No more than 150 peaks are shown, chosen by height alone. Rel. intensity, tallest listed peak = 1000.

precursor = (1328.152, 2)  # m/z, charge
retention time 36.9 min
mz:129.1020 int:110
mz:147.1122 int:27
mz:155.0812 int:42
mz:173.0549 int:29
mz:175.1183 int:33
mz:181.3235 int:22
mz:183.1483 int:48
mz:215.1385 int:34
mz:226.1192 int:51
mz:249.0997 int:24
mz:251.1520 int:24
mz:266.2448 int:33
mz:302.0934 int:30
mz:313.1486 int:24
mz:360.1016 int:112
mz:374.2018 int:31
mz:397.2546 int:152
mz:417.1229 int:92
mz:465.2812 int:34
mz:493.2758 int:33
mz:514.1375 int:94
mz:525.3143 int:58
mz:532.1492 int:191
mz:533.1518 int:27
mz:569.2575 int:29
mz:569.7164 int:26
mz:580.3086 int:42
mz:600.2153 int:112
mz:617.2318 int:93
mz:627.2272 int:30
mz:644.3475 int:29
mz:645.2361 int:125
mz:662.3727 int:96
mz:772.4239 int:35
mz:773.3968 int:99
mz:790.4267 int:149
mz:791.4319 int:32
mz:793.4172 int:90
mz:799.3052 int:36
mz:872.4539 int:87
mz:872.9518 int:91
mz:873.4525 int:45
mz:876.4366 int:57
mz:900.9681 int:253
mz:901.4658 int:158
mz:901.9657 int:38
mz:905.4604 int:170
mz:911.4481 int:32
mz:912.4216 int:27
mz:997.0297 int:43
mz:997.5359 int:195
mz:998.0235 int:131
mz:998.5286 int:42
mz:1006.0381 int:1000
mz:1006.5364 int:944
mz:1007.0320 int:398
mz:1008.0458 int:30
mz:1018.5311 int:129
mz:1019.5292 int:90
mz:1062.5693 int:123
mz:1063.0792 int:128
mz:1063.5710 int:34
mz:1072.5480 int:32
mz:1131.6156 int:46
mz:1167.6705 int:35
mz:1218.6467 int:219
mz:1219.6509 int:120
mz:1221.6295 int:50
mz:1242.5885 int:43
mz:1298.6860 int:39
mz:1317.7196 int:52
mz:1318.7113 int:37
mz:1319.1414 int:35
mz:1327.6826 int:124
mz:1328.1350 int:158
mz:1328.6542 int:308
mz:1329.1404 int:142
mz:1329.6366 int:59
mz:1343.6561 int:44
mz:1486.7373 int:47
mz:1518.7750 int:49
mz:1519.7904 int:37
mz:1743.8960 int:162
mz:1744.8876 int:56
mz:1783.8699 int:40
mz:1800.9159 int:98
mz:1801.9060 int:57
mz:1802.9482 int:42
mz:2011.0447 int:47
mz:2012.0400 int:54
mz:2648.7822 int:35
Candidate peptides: {"GDEDDIPLGPQSNVSLLDQHQHLK": 0.99}
Mods: none; Elemental formula: C113H179N33O41; Calculated mass: 2654.2936 Da; Bonds covered: 18 of 23; Protein: Probable ATP-dependent RNA helicase DDX41 (DDX41, Q9UJV9); Position in protein: 72-95; Species: Homo sapiens; Precursor neutral mass: 2654.289 Da; Stretches of unproven order: G1-D2, P7-L8, P10-Q11, S12-N13, H22-L23
Interpreted peaks: 1006.0381 (y18++), 1006.5364 (y18++ isotope), 1007.0320 (y18++ 2nd isotope), 900.9681 (y16++), 1218.6467 (y10+), 997.5359 (y18-NH3++), 532.1492 (b5+), 905.4604 (y7+), 1743.8960 (y15+), 901.4658 (y16++ isotope), 397.2546 (y3+), 790.4267 (y6+), 1018.5311 (y8+), 1063.0792 (y19++ isotope), 645.2361 (b6+), 1062.5693 (y19++), 1219.6509 (y10+ isotope), 360.1016 (internal DED), 129.1020 (y1-H2O+), 773.3968 (y6-NH3+), 1800.9159 (y16+), 662.3727 (y5+), 514.1375 (b5-H2O+), 417.1229 (b4+), 872.9518 (y15++ isotope), 1019.5292 (y8+ isotope), 872.4539 (y15++), 525.3143 (y4+), 1801.9060 (y16+ isotope), 1744.8876 (y15+ isotope), 2012.0400 (y18+ isotope), 1317.7196 (y11+), 226.1192 (internal PQ), 1518.7750 (y13+), 2011.0447 (y18+), 1131.6156 (y9+), 873.4525 (y15++ 2nd isotope), 997.0297 (y18-H2O++), 580.3086 (internal PLGPQS), 155.0812 (internal GP), 1783.8699 (y16-NH3+), 901.9657 (y16++ 2nd isotope), 1519.7904 (y13+ isotope), 1319.1414 (p-H2O++), 493.2758 (internal PLGPQ), 791.4319 (y6+ isotope), 302.0934 (b3+), 627.2272 (b6-H2O+), 173.0549 (b2+), 533.1518 (b5+ isotope), 147.1122 (y1+), 313.1486 (internal PQS)

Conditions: Sample: Homo sapiens. For these spectra the fragmentation method was HCD.